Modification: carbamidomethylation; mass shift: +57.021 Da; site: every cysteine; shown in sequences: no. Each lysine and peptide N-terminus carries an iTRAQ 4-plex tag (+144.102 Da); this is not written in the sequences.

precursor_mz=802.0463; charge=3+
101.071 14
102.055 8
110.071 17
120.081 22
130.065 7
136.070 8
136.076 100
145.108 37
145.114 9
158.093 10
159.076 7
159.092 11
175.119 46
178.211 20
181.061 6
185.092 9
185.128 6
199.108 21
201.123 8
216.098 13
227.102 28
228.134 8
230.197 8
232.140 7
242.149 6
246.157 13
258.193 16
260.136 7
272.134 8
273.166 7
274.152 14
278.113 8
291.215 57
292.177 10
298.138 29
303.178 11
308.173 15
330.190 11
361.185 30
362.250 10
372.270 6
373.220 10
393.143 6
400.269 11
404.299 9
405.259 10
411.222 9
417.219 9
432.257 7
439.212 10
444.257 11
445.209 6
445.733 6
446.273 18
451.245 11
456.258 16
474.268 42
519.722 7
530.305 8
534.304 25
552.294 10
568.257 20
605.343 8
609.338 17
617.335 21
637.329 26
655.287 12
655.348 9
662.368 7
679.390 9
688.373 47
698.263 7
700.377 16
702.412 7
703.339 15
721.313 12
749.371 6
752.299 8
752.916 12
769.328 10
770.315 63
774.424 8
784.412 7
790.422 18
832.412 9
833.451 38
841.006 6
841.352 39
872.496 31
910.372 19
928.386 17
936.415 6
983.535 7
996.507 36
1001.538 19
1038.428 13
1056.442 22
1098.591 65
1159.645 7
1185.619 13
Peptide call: YMESN[+0.9840]ASQYSPEALASIQNR
Probability: 0.99
Modifications: deamidation on N5; Molecular formula: C99[13C]3H158N27[15N]O37S; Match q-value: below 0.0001; Source protein: EF-hand domain-containing protein 1 (Efhc1, Q9D9T8); Residues: 515-534; Order taken from the database: A13-L14, Q18-N19
Peak identities:
175.119	y1
417.219	y3
530.305	y4
617.335	y5
688.373	y6
872.496	y8
1001.538	y9
1098.591	y10
1185.619	y11
308.173	b1
439.212	b2
568.257	b3
655.287	b4
770.315	b5
841.352	b6
928.386	b7
1056.442	b8
158.093	y1-NH3
272.134	y2-NH3
983.535	y9-H2O
752.299	b5-H2O
910.372	b7-H2O
1038.428	b8-H2O
411.222	a2
298.138	int(PEA)
101.071	Q immonium
102.055	E immonium
136.076	Y immonium
145.108	cleaved tag

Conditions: The sample derives from Mus musculus. Conditions of this sample: material: sperm; itraq mix: Cmtm4 knockout and wild type. Digestion: trypsin. Mass spectrometer: Q Exactive.